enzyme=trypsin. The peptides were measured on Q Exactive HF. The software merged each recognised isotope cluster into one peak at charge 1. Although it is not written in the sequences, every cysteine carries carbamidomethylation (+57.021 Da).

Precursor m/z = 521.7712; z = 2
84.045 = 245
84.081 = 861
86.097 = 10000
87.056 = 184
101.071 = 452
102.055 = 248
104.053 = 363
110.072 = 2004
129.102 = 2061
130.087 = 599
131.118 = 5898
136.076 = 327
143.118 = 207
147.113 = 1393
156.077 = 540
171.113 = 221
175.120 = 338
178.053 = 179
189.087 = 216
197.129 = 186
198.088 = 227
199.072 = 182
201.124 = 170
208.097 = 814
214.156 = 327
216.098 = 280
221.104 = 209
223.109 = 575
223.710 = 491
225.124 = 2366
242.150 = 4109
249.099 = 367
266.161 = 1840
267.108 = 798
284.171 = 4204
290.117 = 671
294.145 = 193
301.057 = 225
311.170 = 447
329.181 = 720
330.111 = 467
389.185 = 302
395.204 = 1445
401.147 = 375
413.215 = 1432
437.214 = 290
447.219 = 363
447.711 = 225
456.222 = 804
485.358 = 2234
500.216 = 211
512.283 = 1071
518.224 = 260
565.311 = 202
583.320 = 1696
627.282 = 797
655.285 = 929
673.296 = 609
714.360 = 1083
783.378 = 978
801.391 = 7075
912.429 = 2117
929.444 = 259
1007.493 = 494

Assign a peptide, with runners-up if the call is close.
- LQSMAVEHK	99%

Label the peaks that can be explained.
147.113 [y(1) +K] | 284.171 [y(2) +H] | 413.215 [y(3) +E] | 512.283 [y(4) +V] | 583.320 [y(5) +A] | 714.360 [y(6) +M] | 801.391 [y(7) +S] | 929.444 [y(8) +Q] | 242.150 [b(2) +LQ] | 329.181 [b(3) +S] | 129.102 [y(1)-H2O] | 130.087 [y(1)-NH3] | 266.161 [y(2)-H2O] | 395.204 [y(3)-H2O] | 565.311 [y(5)-H2O] | 783.378 [y(7)-H2O] | 912.429 [y(8)-NH3] | 456.222 [y(8)-H2O 2+] | 225.124 [b(2)-NH3] | 311.170 [b(3)-H2O] | 214.156 [a(2)] | 143.118 [int. AV-CO] | 171.113 [int. AV] | 198.088 [int. QS-H2O] | 216.098 [int. QS] | 249.099 [int. EH-H2O] | 267.108 [int. EH] | 290.117 [int. SMA] | 389.185 [int. SMAV] | 437.214 [int. AVEH] | 84.045 [imm E-H2O] | 84.081 [imm K-NH3] | 86.097 [imm L/I] | 101.071 [imm Q] | 102.055 [imm E] | 104.053 [imm M] | 110.072 [imm H]

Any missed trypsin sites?
Missed cleavages: none.

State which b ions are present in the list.
b2 and b3.

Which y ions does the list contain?
y1, y2, y3, y4, y5, y6, y7 and y8.

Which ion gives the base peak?
The peak at m/z 86.097 comes from imm L/I, that is, the immonium ion of leucine or isoleucine.